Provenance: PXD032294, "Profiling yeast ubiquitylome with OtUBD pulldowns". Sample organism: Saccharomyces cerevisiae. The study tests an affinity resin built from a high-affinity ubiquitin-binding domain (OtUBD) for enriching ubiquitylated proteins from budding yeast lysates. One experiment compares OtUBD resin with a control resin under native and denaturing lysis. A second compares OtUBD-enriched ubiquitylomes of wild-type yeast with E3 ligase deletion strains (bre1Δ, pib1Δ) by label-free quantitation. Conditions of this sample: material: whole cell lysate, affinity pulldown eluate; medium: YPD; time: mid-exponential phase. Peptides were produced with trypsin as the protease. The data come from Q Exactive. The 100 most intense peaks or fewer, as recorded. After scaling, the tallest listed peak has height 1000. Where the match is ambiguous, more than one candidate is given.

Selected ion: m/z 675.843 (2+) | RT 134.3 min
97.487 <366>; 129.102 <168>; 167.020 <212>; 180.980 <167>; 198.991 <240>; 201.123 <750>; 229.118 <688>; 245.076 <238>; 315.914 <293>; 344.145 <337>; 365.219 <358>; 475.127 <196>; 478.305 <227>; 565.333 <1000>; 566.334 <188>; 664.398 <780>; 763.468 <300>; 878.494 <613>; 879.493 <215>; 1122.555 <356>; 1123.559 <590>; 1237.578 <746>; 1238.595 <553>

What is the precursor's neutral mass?
1349.671 Da. Working: subtract the proton mass 1.00728 from the m/z, then multiply by 2.

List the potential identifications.
* IDDEDVVSLFAK	firm

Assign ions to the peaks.
365.219 (y3); 478.305 (y4); 565.333 (y5); 664.398 (y6); 763.468 (y7); 878.494 (y8); 1122.555 (y10); 1237.578 (y11); 229.118 (b2); 344.145 (b3); 129.102 (y1-H2O); 201.123 (a2); 245.076 (int. DE); 475.127 (int. DDED); 566.334 (y5 13C); 879.493 (y8 13C)

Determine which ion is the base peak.
m/z 565.333 is y5: the last 5 residues (SLFAK), charge 1+.